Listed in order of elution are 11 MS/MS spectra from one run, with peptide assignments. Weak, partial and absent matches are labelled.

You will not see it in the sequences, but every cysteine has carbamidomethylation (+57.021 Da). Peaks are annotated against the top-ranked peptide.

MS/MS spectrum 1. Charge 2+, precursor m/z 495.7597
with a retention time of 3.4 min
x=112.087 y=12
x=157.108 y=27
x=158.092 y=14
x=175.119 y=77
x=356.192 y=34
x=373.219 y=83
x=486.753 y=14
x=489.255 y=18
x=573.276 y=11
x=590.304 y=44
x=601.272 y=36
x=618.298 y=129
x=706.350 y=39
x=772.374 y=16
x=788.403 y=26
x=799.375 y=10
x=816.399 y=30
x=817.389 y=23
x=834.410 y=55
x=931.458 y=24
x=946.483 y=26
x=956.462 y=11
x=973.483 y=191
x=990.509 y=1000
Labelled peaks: imm(R-NH3) (112.087), y1-H2O (157.108), y1-NH3 (158.092), y1 (175.119), y3-NH3 (356.192), y3 (373.219), p-H2O 2+ (486.753), a5 (590.304), b5-NH3 (601.272), b5 (618.298), a7 (788.403), b7-NH3 (799.375), b7 (816.399), y7-NH3 (817.389), y7 (834.410), p (990.509)
Candidate: RCTSLPTR
How sure: fair, 80%

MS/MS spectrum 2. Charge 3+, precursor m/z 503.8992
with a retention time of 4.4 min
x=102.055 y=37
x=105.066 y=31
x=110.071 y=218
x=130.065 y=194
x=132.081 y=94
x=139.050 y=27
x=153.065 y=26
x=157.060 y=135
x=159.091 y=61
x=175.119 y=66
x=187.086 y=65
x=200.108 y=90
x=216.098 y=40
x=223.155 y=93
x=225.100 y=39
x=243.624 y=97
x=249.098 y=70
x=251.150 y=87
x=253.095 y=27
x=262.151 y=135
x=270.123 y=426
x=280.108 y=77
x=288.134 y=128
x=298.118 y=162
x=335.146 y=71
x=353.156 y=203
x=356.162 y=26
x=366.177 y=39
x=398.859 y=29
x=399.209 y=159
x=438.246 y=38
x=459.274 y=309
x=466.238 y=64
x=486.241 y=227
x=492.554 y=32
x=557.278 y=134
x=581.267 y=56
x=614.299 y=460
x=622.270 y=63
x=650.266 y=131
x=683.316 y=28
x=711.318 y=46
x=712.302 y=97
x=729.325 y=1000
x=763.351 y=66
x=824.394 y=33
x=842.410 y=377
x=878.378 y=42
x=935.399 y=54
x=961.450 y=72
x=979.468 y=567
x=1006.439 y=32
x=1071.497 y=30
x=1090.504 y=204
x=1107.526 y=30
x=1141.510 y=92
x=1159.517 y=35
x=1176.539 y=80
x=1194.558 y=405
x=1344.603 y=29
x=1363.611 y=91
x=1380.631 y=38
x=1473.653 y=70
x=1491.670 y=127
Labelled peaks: -
Candidate: unknown

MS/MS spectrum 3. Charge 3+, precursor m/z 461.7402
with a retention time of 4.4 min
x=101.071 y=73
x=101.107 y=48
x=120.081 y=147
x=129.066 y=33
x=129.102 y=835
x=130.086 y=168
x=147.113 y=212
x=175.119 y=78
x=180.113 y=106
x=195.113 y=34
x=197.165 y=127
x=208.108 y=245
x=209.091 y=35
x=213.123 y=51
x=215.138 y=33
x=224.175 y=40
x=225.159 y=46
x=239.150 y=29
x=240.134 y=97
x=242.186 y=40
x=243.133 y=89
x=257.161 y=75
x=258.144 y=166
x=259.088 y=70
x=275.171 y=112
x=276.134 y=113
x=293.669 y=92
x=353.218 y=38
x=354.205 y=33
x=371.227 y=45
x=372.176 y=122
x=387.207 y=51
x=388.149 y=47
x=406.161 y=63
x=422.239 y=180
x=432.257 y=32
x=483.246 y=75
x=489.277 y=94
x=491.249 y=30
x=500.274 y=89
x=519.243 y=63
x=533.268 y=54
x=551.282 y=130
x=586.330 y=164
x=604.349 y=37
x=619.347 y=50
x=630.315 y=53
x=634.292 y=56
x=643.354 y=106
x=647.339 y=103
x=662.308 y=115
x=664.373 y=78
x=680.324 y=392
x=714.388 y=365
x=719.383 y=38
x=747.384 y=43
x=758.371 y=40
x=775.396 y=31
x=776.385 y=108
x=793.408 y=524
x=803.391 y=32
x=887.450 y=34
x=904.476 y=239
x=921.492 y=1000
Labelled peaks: -
Candidate: unassigned

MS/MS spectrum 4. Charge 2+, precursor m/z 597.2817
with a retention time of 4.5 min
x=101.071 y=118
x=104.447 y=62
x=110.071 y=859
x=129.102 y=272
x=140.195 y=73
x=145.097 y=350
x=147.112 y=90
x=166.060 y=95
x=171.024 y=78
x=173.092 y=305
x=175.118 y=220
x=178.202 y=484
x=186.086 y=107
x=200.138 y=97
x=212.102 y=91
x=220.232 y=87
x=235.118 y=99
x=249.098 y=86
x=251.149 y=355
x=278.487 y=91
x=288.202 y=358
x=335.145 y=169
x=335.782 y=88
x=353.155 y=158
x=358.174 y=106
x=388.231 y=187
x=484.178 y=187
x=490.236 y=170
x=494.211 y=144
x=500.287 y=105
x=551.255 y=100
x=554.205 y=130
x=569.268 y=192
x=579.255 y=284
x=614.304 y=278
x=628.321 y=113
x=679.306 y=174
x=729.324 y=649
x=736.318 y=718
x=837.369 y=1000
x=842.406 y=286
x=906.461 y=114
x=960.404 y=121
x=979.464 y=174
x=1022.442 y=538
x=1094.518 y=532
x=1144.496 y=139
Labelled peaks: -
Candidate: unidentified

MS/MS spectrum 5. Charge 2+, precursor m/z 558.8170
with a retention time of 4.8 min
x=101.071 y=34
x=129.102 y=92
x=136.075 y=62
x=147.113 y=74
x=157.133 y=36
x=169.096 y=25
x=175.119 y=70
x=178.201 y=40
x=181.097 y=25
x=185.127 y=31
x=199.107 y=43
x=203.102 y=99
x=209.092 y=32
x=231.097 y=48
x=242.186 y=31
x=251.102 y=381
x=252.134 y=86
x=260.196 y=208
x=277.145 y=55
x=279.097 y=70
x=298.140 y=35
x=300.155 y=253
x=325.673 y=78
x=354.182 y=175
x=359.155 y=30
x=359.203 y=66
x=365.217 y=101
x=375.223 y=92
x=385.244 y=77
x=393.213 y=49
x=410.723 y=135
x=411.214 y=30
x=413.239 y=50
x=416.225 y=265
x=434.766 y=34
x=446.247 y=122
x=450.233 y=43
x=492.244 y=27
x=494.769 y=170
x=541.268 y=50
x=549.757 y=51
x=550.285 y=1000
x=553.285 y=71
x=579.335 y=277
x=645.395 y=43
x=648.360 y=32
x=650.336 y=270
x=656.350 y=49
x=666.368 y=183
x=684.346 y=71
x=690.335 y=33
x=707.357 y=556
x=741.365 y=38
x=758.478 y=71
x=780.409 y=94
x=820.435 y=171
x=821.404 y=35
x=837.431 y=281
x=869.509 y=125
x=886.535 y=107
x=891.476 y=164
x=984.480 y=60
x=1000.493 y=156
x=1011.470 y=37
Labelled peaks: -
Candidate: unassigned

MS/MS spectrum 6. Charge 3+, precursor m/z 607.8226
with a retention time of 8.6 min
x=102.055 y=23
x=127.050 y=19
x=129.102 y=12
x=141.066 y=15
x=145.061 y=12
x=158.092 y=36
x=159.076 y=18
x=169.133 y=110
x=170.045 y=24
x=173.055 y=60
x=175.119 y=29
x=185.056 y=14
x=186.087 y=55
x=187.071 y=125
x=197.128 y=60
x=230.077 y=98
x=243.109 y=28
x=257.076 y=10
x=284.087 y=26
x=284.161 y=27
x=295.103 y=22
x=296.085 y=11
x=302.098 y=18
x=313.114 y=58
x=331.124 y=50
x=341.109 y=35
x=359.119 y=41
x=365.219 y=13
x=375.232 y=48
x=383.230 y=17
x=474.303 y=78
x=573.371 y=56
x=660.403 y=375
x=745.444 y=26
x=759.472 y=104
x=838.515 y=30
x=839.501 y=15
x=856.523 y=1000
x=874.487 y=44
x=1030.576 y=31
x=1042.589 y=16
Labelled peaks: -
Candidate: no peptide assigned

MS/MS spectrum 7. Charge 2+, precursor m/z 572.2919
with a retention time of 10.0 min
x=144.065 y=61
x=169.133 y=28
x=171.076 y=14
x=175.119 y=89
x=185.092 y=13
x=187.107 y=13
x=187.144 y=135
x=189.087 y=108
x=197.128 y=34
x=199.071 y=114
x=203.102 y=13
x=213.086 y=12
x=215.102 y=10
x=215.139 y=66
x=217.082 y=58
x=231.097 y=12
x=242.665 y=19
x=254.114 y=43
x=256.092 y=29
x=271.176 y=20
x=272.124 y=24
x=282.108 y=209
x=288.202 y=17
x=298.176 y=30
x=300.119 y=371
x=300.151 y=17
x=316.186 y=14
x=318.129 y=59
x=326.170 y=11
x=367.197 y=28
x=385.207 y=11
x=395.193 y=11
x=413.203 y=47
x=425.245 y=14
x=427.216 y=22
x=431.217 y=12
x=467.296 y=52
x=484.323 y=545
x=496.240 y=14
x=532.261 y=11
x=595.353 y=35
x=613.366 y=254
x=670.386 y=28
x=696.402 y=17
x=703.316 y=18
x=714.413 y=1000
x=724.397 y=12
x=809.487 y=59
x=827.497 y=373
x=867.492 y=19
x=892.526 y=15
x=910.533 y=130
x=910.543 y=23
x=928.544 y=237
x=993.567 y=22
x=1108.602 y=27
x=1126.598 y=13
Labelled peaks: -
Candidate: none found

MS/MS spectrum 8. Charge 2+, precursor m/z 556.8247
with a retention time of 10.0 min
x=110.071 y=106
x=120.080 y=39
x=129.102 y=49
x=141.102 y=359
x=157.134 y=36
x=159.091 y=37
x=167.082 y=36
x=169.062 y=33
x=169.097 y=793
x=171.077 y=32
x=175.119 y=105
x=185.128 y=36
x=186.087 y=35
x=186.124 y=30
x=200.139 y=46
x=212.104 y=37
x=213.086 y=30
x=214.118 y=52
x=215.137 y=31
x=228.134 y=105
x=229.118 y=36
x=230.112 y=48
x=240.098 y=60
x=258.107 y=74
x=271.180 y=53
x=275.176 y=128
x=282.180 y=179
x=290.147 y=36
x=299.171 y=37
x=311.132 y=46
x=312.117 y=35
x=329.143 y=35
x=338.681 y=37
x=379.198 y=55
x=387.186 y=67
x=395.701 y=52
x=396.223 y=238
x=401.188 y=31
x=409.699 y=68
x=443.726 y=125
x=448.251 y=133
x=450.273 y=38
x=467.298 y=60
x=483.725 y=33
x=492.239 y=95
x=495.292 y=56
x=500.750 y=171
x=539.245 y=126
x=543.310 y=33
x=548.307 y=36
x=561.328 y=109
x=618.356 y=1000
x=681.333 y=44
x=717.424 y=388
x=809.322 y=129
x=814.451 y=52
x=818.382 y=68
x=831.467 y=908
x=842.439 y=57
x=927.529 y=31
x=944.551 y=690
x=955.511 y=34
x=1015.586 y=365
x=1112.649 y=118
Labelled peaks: a2 (141.102), internal-AI-CO (157.134), b2 (169.097), y1 (175.119), internal-AI (185.128), internal-NV-CO (186.124), internal-IN-CO (200.139), internal-NV (214.118), internal-IN (228.134), b3 (282.180), internal-AIN (299.171), b4-NH3 (379.198), b4 (396.223), y4 (448.251), a5 (467.298), b5 (495.292), p-NH3 2+ (548.307), y6 (618.356), y7 (717.424), y8 (831.467), y9-NH3 (927.529), y9 (944.551), y10 (1015.586)
Candidate: PAINVGLSVSR
How sure: good, 90%

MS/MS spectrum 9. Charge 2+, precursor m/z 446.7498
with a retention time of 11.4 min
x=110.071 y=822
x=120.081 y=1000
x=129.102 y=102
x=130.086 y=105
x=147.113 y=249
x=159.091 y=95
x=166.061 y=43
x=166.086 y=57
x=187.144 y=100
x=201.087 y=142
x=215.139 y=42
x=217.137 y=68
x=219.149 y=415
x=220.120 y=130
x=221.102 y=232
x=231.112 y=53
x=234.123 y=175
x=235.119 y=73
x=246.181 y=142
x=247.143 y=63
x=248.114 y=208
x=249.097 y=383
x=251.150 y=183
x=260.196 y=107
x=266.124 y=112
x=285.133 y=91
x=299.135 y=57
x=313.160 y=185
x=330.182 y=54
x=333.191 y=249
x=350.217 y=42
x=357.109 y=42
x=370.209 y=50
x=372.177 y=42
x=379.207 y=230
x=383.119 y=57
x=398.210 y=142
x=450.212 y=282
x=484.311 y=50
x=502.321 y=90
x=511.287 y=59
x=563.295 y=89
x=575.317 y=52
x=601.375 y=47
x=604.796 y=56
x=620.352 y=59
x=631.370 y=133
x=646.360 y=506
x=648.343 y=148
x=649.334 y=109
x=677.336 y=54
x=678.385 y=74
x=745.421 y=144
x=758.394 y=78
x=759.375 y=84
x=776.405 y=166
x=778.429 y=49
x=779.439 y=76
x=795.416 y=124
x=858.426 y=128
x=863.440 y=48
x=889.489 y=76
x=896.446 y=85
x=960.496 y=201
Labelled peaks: imm(F) (120.081), y1-H2O (129.102), y1-NH3 (130.086), y1 (147.113), imm(W) (159.091), a2 (219.149), b2 (247.143), y2 (333.191), y4 (575.317), y5 (646.360), y6 (745.421)
Candidate: FVAELWK
How sure: fair, 80%

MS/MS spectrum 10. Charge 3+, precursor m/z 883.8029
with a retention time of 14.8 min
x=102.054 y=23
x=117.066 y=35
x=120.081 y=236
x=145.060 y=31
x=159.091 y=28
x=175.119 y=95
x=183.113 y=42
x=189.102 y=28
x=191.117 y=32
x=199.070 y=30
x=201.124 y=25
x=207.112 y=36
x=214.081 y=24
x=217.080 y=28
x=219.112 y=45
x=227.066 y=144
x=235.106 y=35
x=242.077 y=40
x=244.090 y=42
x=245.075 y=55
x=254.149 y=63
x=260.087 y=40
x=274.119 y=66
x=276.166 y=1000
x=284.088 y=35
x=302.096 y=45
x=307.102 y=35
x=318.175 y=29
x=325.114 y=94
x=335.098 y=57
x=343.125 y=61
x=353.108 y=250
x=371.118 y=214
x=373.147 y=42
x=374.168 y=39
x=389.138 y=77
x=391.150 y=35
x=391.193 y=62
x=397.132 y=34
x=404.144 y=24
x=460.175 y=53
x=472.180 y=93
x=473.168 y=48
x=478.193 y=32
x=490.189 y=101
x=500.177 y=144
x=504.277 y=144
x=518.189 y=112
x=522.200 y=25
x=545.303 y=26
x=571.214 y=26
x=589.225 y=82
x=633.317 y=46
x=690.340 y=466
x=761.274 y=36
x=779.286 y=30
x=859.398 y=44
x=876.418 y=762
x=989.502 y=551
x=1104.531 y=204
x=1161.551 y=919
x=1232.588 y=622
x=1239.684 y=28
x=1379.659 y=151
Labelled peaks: -
Candidate: not identified

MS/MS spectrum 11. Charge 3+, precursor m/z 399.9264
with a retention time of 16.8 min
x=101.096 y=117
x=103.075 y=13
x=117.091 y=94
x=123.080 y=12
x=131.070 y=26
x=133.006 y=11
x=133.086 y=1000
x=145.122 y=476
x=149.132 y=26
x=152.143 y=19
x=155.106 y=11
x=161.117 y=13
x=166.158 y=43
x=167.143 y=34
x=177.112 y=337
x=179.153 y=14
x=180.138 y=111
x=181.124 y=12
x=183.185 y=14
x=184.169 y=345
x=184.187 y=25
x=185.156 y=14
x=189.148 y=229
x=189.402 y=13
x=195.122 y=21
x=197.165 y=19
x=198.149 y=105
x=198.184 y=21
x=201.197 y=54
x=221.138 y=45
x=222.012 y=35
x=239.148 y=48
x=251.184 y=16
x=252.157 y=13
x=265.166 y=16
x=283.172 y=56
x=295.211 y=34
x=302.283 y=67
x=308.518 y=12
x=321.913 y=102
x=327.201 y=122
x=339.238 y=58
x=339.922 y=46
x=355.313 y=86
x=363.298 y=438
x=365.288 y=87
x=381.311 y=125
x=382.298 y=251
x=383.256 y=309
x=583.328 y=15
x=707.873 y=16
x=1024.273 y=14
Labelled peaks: -
Candidate: no confident match

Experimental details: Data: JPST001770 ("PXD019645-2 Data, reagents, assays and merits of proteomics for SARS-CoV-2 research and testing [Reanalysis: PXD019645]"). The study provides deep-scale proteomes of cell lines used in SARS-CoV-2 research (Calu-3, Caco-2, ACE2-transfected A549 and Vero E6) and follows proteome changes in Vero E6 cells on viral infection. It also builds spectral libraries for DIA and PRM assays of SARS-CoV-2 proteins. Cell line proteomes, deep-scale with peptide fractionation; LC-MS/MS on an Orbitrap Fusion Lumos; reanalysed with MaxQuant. Proteins were proteolysed with trypsin. Instrument for these spectra: Orbitrap Fusion Lumos.